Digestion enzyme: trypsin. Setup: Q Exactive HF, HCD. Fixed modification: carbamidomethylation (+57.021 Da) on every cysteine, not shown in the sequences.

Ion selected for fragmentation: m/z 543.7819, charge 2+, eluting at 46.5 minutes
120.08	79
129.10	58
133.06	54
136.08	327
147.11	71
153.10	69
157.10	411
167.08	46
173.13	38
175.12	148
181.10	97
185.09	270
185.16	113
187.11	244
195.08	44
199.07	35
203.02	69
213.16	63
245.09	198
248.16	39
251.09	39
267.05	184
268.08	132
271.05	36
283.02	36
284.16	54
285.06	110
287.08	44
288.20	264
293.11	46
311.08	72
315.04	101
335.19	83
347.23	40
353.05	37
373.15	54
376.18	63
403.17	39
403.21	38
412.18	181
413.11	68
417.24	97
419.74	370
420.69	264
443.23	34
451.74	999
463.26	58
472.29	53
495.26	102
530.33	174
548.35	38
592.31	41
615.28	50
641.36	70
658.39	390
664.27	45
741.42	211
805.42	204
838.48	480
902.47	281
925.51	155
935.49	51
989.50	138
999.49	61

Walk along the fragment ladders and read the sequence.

Precursor at m/z 543.7819 and 2+, hence neutral mass 1085.549 Da.

Reading the y ions from the C-terminus, with water plus a proton (19.018) as the start:
y1 175.12: +156.10 = R
y2 288.20: +113.08 = L/I
y3 417.24: +129.04 = E
y4 530.33: +113.09 = L/I
y5 658.39: +128.06 = Q
y6 805.42: +147.03 = M(+15.99)
y7 902.47: +97.05 = P
y8 989.50: +87.03 = S
Last y -> MH+ (whole peptide): 97.06 = P

Result: PSPM(ox)QLELR, 1085.554 Da (calculated). The masses do not tell L from I, so that choice is not read from the ladders.

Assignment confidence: very high, 99%
Peak identities: a2 157.10; b2-H2O 167.08; y1 175.12; b2 185.09; int PM(ox) 245.09; y2 288.20; int PM(ox)Q 373.15; y6^2 403.21; y3 417.24; y7-CH4SO^2 419.74; y7-NH3^2 443.23; y7^2 451.74; y8-CH4SO^2 463.26; y8^2 495.26; y4 530.33; int PM(ox)QLE 615.28; y5-NH3 641.36; y5 658.39; y6-CH4SO 741.42; y6 805.42; y7-CH4SO 838.48; y7 902.47; y8-CH4SO 925.51; y8 989.50